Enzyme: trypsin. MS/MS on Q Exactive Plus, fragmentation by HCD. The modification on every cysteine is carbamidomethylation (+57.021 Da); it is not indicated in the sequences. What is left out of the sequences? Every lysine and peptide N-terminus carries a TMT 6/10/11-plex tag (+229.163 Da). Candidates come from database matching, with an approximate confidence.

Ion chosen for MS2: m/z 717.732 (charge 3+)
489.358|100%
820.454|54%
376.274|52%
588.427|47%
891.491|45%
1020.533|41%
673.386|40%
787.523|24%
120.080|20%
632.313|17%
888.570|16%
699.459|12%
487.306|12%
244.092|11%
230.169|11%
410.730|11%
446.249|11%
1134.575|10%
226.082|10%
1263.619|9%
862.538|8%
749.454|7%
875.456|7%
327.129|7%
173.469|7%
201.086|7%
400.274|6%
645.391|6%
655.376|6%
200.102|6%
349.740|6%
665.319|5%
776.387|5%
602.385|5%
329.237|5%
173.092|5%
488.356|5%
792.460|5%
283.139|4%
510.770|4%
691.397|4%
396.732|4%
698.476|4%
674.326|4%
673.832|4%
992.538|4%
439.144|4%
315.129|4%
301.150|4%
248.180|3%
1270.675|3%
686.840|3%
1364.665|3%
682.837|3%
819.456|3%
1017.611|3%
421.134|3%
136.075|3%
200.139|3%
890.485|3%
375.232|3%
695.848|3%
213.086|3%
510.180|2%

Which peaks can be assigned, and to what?
376.274 y1, 489.358 y2, 588.427 y3, 787.523 y5, 888.570 y6, 1017.611 y7, 329.237 b1, 400.274 b2, 487.306 b3, 673.386 b4, 820.454 b5, 891.491 b6, 1020.533 b7, 1134.575 b8, 1263.619 b9, 1364.665 b10, 698.476 y4-H2O, 699.459 y4-NH3, 655.376 b4-H2O, 645.391 a4, 792.460 a5, 992.538 a7, 173.092 internal TA, 200.102 internal AQ, 201.086 internal AE, 226.082 internal EN-H2O, 244.092 internal EN, 283.139 internal TAQ-H2O, 301.150 internal TAQ, 315.129 internal AEN, 120.080 F immonium, 230.169 cleaved tag

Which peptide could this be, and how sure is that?
- VASWFAENETAQVIK | high